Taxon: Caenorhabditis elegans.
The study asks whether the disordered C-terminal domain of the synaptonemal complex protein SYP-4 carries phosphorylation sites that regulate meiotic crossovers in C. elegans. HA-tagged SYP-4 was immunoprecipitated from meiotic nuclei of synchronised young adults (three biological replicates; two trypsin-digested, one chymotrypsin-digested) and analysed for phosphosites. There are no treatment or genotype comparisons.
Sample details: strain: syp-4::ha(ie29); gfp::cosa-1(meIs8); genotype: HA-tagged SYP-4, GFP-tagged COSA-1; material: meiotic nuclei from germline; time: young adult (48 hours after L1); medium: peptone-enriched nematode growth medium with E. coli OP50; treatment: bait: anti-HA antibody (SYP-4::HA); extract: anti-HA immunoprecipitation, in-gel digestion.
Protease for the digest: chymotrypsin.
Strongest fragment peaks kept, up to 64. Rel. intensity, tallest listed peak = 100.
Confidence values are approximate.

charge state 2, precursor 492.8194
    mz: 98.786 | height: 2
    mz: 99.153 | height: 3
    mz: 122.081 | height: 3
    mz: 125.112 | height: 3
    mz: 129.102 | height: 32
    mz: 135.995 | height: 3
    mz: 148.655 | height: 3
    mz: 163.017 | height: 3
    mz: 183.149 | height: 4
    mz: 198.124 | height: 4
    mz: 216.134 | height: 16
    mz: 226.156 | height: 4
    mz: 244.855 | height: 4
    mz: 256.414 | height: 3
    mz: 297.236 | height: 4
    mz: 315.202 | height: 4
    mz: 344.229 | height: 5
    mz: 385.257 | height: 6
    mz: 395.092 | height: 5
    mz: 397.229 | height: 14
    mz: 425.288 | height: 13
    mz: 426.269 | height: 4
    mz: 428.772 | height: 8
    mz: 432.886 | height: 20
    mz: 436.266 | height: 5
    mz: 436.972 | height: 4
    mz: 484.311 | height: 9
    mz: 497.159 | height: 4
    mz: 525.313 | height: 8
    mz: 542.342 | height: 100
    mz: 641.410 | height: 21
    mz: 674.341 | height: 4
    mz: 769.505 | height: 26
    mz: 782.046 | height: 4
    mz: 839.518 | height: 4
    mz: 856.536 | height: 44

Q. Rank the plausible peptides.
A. KSKVPKRAA [confident]

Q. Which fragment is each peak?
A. y5 = 542.342; y6 +V = 641.410; y7 +K = 769.505; y7++ = 385.257; y8 +S = 856.536; y8++ = 428.772; b2 +KS = 216.134; b3 +K = 344.229; y5-NH3 = 525.313; y8-NH3 = 839.518; b2-H2O = 198.124; b4-H2O = 425.288; b4-NH3 = 426.269; precursor-NH3++ = 484.311; internal PK = 226.156; internal SKV = 315.202

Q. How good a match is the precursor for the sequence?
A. m/z calculated: 492.8193. Resulting error: +0.3 ppm.

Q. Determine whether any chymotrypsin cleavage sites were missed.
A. None present.

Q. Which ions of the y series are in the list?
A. y5, y6, y7 and y8.